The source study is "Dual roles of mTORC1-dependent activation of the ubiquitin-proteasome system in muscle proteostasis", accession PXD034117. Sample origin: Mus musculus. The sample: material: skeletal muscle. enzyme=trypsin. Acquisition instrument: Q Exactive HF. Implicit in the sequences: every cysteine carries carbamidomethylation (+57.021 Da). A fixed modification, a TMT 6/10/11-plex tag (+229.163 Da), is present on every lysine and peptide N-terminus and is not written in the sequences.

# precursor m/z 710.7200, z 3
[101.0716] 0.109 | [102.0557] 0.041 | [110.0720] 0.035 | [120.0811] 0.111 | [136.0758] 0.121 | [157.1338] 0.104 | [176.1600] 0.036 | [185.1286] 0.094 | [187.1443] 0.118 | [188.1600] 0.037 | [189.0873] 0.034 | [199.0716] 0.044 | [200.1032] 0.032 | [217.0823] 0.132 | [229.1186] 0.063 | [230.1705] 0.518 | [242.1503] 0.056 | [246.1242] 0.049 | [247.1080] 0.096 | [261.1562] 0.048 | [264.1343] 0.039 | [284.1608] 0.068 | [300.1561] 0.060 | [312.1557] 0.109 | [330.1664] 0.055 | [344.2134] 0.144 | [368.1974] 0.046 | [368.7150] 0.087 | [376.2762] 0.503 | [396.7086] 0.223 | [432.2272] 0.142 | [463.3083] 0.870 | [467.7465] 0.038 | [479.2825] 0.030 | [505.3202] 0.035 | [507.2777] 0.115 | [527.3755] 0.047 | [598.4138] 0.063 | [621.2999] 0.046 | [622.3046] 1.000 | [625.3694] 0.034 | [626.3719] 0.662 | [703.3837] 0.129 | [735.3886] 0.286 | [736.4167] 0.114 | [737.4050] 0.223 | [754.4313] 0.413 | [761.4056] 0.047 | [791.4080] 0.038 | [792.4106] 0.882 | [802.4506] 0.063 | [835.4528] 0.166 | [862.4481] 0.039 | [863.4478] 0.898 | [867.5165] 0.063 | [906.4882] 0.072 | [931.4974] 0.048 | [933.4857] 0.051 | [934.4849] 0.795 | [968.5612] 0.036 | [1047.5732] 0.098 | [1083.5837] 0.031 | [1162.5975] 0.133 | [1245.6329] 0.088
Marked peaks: 101.07 (imm. Q); 136.08 (imm. Y); 157.13 (internal AL-CO); 185.13 (internal AL); 189.09 (internal DT-CO); 199.07 (internal DT-H2O); 200.10 (internal GAA); 217.08 (internal DT); 229.12 (internal DI); 230.17 (tag ion); 242.15 (internal IQ); 300.16 (internal ALD); 312.16 (internal LDT-H2O); 330.17 (internal LDT); 344.21 (b(1)+); 368.72 (y(4)-H2O++); 376.28 (y(1)+); 463.31 (y(2)+); 479.28 (a(2)+); 507.28 (b(2)+); 622.30 (b(3)+); 626.37 (y(3)+); 735.39 (b(4)+); 736.42 (y(4)-H2O+); 737.41 (y(4)-NH3+); 754.43 (y(4)+); 792.41 (b(5)+); 835.45 (a(6)+); 863.45 (b(6)+); 867.52 (y(5)+); 906.49 (a(7)+); 934.48 (b(7)+); 968.56 (y(6)+); 1047.57 (b(8)+); 1083.58 (y(7)+); 1162.60 (b(9)+); 1245.63 (b(10)-H2O+)
Possible sequences:
1. NYDIGAALDTIQYSK | 90%
Formula: C90[13C]8H154N20[15N]2O30; Matched intensity: 84%; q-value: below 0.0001; Protein: Sequestosome-1 (Sqstm1, Q64337); Residues: 423-437; Species: Mus musculus; Neutral mass: 2129.138 Da